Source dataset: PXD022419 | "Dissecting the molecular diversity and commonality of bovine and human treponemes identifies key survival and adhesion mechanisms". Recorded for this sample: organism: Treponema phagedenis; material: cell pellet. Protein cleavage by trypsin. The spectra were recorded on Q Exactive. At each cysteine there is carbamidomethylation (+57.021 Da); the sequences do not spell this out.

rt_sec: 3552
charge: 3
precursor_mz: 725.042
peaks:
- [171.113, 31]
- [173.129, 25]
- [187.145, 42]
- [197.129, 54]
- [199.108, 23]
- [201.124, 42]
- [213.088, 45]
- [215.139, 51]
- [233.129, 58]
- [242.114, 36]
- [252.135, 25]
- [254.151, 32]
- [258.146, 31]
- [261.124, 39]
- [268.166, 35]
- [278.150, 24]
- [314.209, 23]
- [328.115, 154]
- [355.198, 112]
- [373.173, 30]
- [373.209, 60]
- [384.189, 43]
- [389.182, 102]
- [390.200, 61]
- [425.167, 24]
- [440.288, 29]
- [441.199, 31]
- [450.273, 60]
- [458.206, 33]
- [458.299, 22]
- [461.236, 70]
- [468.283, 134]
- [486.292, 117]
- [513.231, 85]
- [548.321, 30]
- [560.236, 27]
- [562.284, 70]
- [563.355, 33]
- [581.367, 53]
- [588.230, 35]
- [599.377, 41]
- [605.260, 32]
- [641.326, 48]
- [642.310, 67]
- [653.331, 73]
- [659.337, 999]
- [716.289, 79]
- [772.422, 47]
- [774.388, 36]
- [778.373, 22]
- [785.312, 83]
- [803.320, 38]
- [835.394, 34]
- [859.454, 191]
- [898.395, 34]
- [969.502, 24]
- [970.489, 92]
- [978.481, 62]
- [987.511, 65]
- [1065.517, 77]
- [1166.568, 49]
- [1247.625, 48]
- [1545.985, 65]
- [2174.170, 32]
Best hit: ITASLLPDDPYQSIPTANEK
Estimated confidence: very high, 99%
Modified residues: none
Elemental formula: C96H153N23O34
From protein: Metalloprotease TldD/E C-terminal domain-containing protein (FUT82_12650, A0A0B7GWA9)
Position in protein: 93-112
Observed mass: 2172.104 Da
Annotation:
* 390.200 = y3
* 461.236 = y4
* 562.284 = y5
* 659.337 = y6
* 772.422 = y7
* 859.454 = y8
* 987.511 = y9
* 1247.625 = y11
* 215.139 = b2
* 373.209 = b4
* 486.292 = b5
* 599.377 = b6
* 258.146 = y2-H2O
* 373.173 = y3-NH3
* 641.326 = y6-H2O
* 642.310 = y6-NH3
* 969.502 = y9-H2O
* 970.489 = y9-NH3
* 197.129 = b2-H2O
* 268.166 = b3-H2O
* 355.198 = b4-H2O
* 468.283 = b5-H2O
* 581.367 = b6-H2O
* 187.145 = a2
* 458.299 = a5
* 171.113 = int(PT-CO)
* 173.129 = int(SL-CO)
* 199.108 = int(PT)
* 201.124 = int(SL)
* 213.088 = int(PD)
* 233.129 = int(PY-CO)
* 261.124 = int(PY)
* 314.209 = int(SLL)
* 328.115 = int(PDD)
* 384.189 = int(PTAN)
* 389.182 = int(PYQ)
* 425.167 = int(PDDP)
* 441.199 = int(LPDD)
* 513.231 = int(PTANE)
* 588.230 = int(PDDPY)
* 716.289 = int(PDDPYQ)